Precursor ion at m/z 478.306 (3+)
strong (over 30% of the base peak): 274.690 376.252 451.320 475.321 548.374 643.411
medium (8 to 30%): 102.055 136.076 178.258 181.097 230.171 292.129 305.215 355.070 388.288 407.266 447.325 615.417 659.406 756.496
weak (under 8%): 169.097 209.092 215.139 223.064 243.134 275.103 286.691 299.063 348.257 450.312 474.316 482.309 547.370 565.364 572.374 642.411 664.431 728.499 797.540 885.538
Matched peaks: y1 +K(tmtpro) 451.320; y2 +P 548.374; y2++ 274.690; b1 +(tmtpro)-A 376.252; b2 +V 475.321; b3 +P 572.374; b4 +A 643.411; b5 +I 756.496; b6 +E 885.538; y3-H2O 659.406; a1 348.257; a2 447.325; a4 615.417; a5 728.499; int. PA 169.097; int. IE-CO 215.139; int. IE 243.134; imm(E) 102.055; tag ion 305.215
Candidates, best first:
* (tmtpro)-AVPAIEPK(tmtpro), 99%
Mods: a TMTpro tag on the N-terminus and a TMTpro tag on K8 | Calculated monoisotopic mass: 1431.8946 Da | Share of listed intensity explained: 78% | From protein: Cardiomyopathy-associated protein 5 (Cmya5, Q70KF4) | Species: Mus musculus | Measured neutral mass: 1431.896 Da | Residues whose order the peaks leave open: none

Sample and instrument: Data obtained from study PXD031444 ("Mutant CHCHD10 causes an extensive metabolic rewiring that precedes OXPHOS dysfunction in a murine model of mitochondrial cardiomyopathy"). Derived from Mus musculus. Experimental condition: material: heart. Proteins were proteolysed with trypsin. Precursors were fragmented using HCD; instrument: Orbitrap Fusion Lumos.